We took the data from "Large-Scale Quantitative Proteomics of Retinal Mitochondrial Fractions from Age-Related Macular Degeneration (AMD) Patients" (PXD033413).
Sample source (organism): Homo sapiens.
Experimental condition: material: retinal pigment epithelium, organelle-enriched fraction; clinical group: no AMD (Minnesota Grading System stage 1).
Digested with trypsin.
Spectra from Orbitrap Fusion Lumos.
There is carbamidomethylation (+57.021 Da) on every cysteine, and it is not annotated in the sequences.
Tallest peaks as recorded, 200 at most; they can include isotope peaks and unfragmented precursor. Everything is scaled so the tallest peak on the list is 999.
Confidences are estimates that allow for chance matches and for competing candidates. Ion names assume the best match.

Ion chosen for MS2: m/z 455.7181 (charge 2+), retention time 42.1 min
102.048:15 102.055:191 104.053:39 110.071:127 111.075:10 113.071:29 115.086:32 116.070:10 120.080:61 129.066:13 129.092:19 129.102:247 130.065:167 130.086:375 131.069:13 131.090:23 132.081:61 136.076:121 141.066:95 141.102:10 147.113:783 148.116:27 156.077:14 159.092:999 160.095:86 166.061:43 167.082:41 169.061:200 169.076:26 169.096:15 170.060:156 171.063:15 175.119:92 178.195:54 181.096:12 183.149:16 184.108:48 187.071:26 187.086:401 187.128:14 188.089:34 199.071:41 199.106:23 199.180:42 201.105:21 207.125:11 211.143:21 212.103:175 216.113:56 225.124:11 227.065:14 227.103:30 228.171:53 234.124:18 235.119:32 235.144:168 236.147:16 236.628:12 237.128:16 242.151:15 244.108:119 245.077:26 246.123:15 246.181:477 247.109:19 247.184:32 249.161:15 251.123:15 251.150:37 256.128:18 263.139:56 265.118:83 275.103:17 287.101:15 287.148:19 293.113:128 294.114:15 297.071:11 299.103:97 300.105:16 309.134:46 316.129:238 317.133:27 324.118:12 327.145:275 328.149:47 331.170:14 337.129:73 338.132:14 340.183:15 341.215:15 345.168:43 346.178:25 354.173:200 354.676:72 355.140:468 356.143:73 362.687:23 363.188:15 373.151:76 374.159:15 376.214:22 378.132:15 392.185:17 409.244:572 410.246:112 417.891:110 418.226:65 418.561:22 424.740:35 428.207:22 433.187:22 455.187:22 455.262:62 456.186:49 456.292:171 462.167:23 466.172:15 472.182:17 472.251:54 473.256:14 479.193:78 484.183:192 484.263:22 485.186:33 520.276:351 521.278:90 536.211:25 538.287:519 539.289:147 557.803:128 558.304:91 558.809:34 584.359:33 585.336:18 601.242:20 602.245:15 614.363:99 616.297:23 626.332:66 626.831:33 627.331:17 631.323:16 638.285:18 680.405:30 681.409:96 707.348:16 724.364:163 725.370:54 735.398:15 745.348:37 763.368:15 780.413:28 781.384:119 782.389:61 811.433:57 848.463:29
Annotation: 147.113 (y1 +K); 246.181 (y2 +V); 409.244 (y3 +Y); 538.287 (y4 +E); 724.364 (y5 +W); 362.687 (y5²⁺); 781.384 (y6 +G); 187.071 (b2 +EG); 373.151 (b3 +W); 129.102 (y1-H2O); 130.086 (y1-NH3); 228.171 (y2-H2O); 520.276 (y4-H2O); 354.173 (y5-NH3²⁺); 169.061 (b2-H2O); 355.140 (b3-H2O); 484.183 (b4-H2O); 102.055 (a1); 216.113 (internal-GW-CO); 235.144 (internal-YV-CO); 244.108 (internal-GW); 263.139 (internal-YV); 265.118 (internal-EY-CO); 275.103 (internal-EY-H2O); 293.113 (internal-EY); 316.129 (internal-WE); 479.193 (internal-WEY); 536.211 (internal-GWEY); 136.076 (immonium Y); 159.092 (immonium W); 131.090 (y1-NH3 iso1); 148.116 (y1 iso1); 160.095 (immonium W iso1); 236.147 (internal-YV-CO iso1); 247.184 (y2 iso1); 294.114 (internal-EY iso1); 317.133 (internal-WE iso1); 354.676 (y5-NH3²⁺ iso1); 356.143 (b3-H2O iso1); 363.188 (y5²⁺ iso1); 410.246 (y3 iso1); 485.186 (b4-H2O iso1); 521.278 (y4-H2O iso1); 539.289 (y4 iso1); 725.370 (y5 iso1); 782.389 (y6 iso1)
First choice: EGWEYVK, probability 0.99
Modified residues: none | Monoisotopic mass: 909.4232 Da | Precursor error: -1.7 ppm | Bond coverage: 6 of 6 | Source protein: MICOS complex subunit MIC13 (MICOS13, Q5XKP0) | Position in protein: 108-114 | Precursor neutral mass: 909.422 Da
Probably mixed in: IHFRPELPAER (3+, m/z 455.59): 175.119 (y1); 251.150 (b2); 472.251 (y4); 585.336 (y5); 780.413 (b6); 811.433 (y7)